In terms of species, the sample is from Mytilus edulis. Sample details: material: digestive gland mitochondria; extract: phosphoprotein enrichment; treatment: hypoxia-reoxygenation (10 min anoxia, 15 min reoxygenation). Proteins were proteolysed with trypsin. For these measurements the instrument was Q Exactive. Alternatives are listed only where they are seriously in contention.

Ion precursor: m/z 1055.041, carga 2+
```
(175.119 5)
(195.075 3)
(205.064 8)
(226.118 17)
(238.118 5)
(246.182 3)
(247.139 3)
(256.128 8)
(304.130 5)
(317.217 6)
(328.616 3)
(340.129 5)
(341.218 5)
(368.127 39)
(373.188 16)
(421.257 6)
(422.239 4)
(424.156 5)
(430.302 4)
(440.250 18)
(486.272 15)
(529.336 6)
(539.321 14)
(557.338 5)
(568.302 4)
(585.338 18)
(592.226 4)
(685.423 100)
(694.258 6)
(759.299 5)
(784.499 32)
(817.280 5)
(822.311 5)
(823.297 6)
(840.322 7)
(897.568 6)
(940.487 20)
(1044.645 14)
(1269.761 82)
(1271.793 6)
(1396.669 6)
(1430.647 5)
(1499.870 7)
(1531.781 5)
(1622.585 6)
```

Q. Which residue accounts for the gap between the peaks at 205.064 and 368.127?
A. The separation is 163.063, consistent with tyrosine (Y) at residue mass 163.063.

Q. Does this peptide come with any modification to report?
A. Yes. To report: oxidation on M1.

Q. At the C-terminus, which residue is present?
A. Residue: lysine (K).

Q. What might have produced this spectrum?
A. M[+15.9949]GYAGNTEPQFIVPSAIAVK, 0.99

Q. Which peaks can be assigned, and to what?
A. [(246.182, "y_2"), (317.217, "y_3"), (430.302, "y_4"), (685.423, "y_7"), (784.499, "y_8"), (897.568, "y_9"), (1044.645, "y_10"), (1269.761, "y_12"), (1499.870, "y_14"), (205.064, "b_2"), (368.127, "b_3"), (840.322, "b_8"), (304.130, "b_3-CH4SO"), (592.226, "b_6-H2O"), (694.258, "b_7-NH3"), (822.311, "b_8-H2O"), (823.297, "b_8-NH3"), (340.129, "a_3"), (226.118, "internal PQ"), (238.118, "internal PSA-H2O"), (256.128, "internal PSA"), (373.188, "internal PQF"), (440.250, "internal PSAIA"), (486.272, "internal PQFI"), (539.321, "internal PSAIAV"), (585.338, "internal PQFIV")]

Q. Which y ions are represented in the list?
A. y2, y3, y4, y7, y8, y9, y10, y12 and y14.